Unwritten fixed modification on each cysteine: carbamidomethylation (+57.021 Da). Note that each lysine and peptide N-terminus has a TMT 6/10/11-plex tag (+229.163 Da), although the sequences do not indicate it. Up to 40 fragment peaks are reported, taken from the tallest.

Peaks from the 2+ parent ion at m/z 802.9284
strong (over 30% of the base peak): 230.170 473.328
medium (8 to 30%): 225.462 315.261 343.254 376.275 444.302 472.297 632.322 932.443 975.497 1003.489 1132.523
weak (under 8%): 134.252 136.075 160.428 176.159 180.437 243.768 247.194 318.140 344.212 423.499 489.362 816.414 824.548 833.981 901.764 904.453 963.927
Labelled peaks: 376.275 (y1), 473.328 (y2), 343.254 (b1), 472.297 (b2), 632.322 (b3), 932.443 (b5), 1003.489 (b6), 1132.523 (b7), 315.261 (a1), 444.302 (a2), 904.453 (a5), 230.170 (cleaved tag)
Top candidate: LECWNAEPK
Conf.: very high
PTMs: only the fixed ones; Calculated mass: 1603.8434 Da; Error: -0.7 ppm; Backbone bonds with an ion: 7 of 8; Protein: Tyrosine-protein kinase FRK (FRK, P42685); Measured neutral mass: 1603.842 Da; Stretches of unproven order: W4-N5

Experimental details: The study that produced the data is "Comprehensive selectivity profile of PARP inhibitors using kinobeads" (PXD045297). Material from Homo sapiens was analysed. Sample conditions: material: lysate mix of HEK293, K-562, HepG2 cells and placenta; method: kinobeads pull-down, TMT labelled. The proteins underwent trypsin digestion.